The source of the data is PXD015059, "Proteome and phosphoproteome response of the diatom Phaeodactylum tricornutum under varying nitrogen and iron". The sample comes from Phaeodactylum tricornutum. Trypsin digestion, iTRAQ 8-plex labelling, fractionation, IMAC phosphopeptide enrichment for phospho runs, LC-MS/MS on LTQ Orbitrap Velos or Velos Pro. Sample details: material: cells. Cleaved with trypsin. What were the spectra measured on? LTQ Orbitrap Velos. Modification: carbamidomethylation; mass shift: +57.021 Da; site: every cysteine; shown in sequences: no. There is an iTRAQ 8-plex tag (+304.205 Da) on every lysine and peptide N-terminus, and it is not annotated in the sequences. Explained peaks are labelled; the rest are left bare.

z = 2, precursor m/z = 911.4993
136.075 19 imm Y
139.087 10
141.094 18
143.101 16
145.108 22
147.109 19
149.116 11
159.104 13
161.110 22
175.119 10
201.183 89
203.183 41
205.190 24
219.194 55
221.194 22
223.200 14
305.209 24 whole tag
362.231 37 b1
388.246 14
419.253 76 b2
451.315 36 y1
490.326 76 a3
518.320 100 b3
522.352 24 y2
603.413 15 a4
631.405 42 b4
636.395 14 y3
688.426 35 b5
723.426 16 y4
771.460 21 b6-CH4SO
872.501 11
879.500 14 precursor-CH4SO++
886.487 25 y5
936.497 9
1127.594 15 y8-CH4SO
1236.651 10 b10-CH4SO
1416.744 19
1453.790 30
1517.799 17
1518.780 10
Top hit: GGVIGM[+15.9949]TYSNAK [very high]
Monoisotopic mass: 1820.9916 Da
Mass error: -4.1 ppm
Backbone bonds with an ion: 10 of 11
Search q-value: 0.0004
Protein match: 3-oxoacyl-[acyl-carrier-protein] reductase (FABG, B7G1R8)
Order not fixed by the main ion series: M6-T7